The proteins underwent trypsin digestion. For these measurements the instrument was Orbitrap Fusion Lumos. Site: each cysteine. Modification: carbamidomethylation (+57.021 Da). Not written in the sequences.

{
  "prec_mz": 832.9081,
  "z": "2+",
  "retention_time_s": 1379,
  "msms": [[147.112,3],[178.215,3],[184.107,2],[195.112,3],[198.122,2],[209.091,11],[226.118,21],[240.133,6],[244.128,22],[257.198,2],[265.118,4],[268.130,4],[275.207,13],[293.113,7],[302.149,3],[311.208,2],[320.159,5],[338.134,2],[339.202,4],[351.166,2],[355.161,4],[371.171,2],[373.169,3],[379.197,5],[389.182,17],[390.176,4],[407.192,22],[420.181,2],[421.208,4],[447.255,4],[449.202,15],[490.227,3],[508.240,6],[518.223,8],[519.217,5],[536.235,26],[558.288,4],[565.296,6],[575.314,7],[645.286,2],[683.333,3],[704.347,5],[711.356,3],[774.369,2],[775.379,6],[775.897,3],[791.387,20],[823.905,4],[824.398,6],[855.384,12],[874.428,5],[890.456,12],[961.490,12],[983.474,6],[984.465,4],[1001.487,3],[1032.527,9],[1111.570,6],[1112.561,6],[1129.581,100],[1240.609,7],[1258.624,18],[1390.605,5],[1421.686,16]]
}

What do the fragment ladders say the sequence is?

Taking the precursor at m/z 832.9081 with its charge of 2+, we get a neutral mass of 1663.802 Da.

The y ions, taken from the C-terminus, build up from water plus a proton (19.018):
y1 147.112: +128.094 = K
y2 275.207: +128.095 = K
y4 447.255: +172.048 = possibly D + G
y5 575.314: +128.059 = Q
y7 791.387: +216.073 = possibly D + T, or E + S
y8 890.456: +99.069 = V
y9 961.490: +71.034 = A
y10 1032.527: +71.037 = A
y11 1129.581: +97.054 = P
y12 1258.624: +129.043 = E
y13 1421.686: +163.062 = Y
Taking the last y ion from MH+ leaves 243.12 = possibly D + K, or R + S

b series (read from the N-terminus; start 1.007, a proton):
b2 244.128: +243.121 = possibly D + K, or G + W, or R + S
b3 407.192: +163.064 = Y
b4 536.235: +129.043 = E
b ion 874.428: +338.193 = residues left unassigned
b ion 1390.605: +516.177 = residues left unassigned
Subtracting water and the last b ion from MH+: 256.19 = tentatively K + K

Together the steps give {243.121}YEPAAV{216.073}Q{172.048}KK, with each open stretch written as its mass.

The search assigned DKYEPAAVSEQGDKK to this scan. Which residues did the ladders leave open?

DK accounts for the 243.121 gap (calc. 243.122).
SE accounts for the 216.073 gap (calc. 216.075).
GD accounts for the 172.048 gap (calc. 172.048).
Whole peptide: calculated 1663.805 Da, measured 1663.802.

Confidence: high
Labelled peaks: y(1) at 147.112; b(2)-H2O at 226.118; int(PAA) at 240.133; b(2) at 244.128; y(2)-H2O at 257.198; int(YE-CO) at 265.118; y(2) at 275.207; int(YE) at 293.113; int(PAAV) at 339.202; a(3) at 379.197; b(3)-H2O at 389.182; b(3) at 407.192; int(KYE) at 421.208; y(4) at 447.255; a(4) at 508.240; b(4)-H2O at 518.223; b(4) at 536.235; y(5)-NH3 at 558.288; y(11)^2+ at 565.296; y(5) at 575.314; y(7) at 791.387; p-H2O^2+ at 823.905; p-NH3^2+ at 824.398; b(8) at 874.428; y(8) at 890.456; y(9) at 961.490; y(10) at 1032.527; y(11)-H2O at 1111.570; y(11)-NH3 at 1112.561; y(11) at 1129.581; y(12)-H2O at 1240.609; y(12) at 1258.624; b(13) at 1390.605; y(13) at 1421.686